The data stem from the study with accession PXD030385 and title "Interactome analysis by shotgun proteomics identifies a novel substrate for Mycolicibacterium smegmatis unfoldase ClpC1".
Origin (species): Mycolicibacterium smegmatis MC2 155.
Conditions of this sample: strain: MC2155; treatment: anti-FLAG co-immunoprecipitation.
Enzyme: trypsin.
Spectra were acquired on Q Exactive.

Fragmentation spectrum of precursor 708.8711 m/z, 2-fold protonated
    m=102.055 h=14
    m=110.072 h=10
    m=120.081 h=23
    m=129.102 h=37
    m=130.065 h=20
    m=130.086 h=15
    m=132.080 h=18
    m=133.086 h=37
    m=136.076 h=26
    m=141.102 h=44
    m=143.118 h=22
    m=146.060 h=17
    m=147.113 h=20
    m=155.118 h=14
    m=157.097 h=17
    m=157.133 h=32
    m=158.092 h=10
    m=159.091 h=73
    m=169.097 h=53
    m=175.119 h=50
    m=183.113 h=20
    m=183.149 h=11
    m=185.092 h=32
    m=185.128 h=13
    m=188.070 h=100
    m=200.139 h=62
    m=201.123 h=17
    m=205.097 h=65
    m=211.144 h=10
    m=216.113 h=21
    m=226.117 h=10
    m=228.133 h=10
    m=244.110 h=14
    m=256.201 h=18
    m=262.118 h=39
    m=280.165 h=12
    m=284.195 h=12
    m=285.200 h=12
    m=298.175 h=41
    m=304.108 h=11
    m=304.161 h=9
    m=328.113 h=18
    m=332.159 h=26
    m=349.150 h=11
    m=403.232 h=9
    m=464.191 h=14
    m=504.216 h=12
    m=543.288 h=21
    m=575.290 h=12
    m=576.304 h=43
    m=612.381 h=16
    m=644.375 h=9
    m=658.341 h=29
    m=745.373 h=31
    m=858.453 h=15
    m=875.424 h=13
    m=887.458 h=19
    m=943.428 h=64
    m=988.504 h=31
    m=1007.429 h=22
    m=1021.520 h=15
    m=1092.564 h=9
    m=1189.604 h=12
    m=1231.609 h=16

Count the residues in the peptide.
13 residues long.

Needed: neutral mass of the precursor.
With 1.00728 as the proton mass, (m/z − 1.00728) × 2 = 1415.728 Da.

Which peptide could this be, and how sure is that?
NIPAYLSPDDLAK
Confidence: confident

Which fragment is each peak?
147.113 [y1+] | 658.341 [y6+] | 745.373 [y7+] | 858.453 [y8+] | 1021.520 [y9+] | 1092.564 [y10+] | 1189.604 [y11+] | 228.133 [b2+] | 129.102 [y1-H2O+] | 130.086 [y1-NH3+] | 201.123 [y2-NH3+] | 200.139 [a2+] | 136.076 [imm Y]

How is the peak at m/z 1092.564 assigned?
What appears at m/z 1092.564 is y10+, namely the last 10 residues (AYLSPDDLAK), charge 1+.

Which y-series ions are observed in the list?
y1, y6, y7, y8, y9, y10 and y11.